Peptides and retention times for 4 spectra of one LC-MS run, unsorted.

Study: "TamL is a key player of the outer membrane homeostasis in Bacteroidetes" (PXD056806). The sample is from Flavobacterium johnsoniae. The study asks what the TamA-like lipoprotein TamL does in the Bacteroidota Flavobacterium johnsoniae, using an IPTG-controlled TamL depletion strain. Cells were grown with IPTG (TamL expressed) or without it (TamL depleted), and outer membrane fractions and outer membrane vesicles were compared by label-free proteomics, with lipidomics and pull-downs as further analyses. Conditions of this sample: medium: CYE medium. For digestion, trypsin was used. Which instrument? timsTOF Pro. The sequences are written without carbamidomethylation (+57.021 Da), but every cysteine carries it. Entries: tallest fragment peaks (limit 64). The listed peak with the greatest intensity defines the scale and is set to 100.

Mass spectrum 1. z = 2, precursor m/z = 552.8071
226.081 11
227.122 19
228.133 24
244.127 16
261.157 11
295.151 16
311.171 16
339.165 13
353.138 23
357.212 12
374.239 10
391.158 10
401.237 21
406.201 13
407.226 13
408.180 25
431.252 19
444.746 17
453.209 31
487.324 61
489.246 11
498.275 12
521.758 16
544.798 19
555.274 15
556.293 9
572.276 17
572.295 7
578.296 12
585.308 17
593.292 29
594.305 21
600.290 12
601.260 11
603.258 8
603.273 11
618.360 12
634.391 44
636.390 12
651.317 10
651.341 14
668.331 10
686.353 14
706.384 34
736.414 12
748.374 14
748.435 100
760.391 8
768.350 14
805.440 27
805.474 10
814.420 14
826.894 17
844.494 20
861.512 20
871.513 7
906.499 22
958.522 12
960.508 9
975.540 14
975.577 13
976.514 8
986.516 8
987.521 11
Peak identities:
226.081,b2-H2O
244.127,y2-NH3
261.157,y2
339.165,b3-H2O
357.212,y3-NH3
374.239,y3
453.209,b4-H2O
487.324,y4
489.246,internal NLNF
601.260,b5-NH3
634.391,y5
748.435,y6
844.494,y7-NH3
861.512,y7
958.522,y8-NH3
975.577,y8
First choice: ENLNFLLNK
Estimated probability: 0.99
RT (min): 63.3

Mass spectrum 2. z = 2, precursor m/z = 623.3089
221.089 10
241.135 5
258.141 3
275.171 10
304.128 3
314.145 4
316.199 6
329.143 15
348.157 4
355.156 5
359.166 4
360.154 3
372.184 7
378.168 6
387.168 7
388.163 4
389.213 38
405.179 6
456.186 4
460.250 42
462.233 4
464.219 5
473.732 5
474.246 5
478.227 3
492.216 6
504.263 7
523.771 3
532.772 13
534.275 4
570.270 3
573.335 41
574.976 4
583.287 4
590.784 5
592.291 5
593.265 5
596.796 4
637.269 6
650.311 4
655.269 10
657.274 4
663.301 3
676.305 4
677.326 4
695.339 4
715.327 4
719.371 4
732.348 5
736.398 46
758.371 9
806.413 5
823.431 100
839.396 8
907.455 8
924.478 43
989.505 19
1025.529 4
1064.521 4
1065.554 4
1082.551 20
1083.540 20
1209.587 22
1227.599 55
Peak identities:
221.089,b2
258.141,y2-NH3
275.171,y2
304.128,b3-H2O
314.145,internal ANQ
372.184,y3-NH3
389.213,y3
405.179,b4-H2O
460.250,y4
462.233,internal YIAN
504.263,y9-H2O 2+
532.772,y10-H2O 2+
573.335,y5
655.269,b6-H2O
719.371,y6-NH3
736.398,y6
806.413,y7-NH3
823.431,y7
839.396,b8-H2O
907.455,y8-NH3
924.478,y8
1025.529,y9
1082.551,y10
First choice: YGTTSYIANQK
Estimated probability: 0.99
RT (min): 21.1

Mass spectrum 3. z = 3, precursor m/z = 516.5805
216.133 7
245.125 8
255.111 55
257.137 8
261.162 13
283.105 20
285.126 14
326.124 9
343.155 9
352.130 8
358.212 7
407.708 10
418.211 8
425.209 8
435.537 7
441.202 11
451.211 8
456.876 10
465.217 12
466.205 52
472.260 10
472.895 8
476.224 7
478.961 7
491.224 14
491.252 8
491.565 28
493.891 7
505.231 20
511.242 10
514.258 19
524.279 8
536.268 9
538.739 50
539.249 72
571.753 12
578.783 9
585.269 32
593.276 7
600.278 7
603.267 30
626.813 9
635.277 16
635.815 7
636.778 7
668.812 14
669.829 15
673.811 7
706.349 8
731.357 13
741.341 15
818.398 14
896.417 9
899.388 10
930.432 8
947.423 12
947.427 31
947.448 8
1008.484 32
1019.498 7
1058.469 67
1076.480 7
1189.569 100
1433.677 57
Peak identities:
216.133,internal SK
245.125,internal PF
358.212,internal PFI
465.217,y7-H2O 2+
466.205,y3
472.260,b4
538.739,y8 2+
603.267,y4
668.812,y10 2+
731.357,y5
818.398,y6
947.427,y7
1058.469,y8-H2O
1076.480,y8
1189.569,y9
1433.677,y11
First choice: NPFIEESKHFHY
Estimated probability: 0.99
RT (min): 47.8

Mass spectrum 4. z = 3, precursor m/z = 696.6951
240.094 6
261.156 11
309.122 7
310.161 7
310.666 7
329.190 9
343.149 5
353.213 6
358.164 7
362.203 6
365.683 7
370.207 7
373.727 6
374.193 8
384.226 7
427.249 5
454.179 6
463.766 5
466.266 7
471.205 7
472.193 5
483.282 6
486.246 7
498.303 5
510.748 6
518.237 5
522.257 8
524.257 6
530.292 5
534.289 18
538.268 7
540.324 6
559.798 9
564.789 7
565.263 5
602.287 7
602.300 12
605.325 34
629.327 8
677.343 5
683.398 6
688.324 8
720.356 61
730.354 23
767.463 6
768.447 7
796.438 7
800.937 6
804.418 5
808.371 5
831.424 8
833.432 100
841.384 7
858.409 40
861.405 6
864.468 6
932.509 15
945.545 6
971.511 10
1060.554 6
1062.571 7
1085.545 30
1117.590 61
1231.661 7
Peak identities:
261.156,y2
343.149,b4-H2O
362.203,y3
370.207,internal QLQ
384.226,internal AAQL
471.205,b5-H2O
472.193,b5-NH3
534.289,y5
602.300,b6
605.325,y6
720.356,y7
730.354,b7
833.432,y8
841.384,b8-NH3
858.409,b8
864.468,y17 2+
932.509,y9
971.511,b9
1060.554,y11
1085.545,b11
1117.590,y12
First choice: MSAAQLQQIGGAVLDAATTNK
Estimated probability: 0.99
RT (min): 76.6